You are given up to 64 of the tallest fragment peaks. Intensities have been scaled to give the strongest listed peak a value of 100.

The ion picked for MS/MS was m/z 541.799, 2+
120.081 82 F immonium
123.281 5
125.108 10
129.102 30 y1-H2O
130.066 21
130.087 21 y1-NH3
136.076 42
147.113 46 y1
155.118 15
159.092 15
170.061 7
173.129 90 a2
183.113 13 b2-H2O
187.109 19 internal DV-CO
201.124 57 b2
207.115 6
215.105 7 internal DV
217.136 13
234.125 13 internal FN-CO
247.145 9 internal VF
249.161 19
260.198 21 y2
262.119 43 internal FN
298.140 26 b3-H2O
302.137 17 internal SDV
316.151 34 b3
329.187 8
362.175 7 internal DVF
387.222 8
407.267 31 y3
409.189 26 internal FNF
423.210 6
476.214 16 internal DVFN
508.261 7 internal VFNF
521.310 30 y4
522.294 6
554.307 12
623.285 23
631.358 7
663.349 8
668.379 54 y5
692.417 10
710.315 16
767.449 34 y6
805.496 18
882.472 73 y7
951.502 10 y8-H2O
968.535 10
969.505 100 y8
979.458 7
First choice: LSDVFNFIK [99%]
Theoretical neutral mass: 1081.5808 Da
Cleavages seen: 8 of 8
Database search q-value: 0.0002
Precursor neutral mass: 1081.583 Da
Residues the ladder does not order: none

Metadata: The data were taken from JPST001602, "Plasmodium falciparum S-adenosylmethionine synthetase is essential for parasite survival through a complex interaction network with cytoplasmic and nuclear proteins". Sample details: organism: Plasmodium falciparum; strain: NF54; extract: streptavidin pull-down of biotinylated proteins; method: nanoLC-MS/MS Orbitrap Exploris 480 DDA positive mode. enzyme=trypsin. Precursors were fragmented using HCD.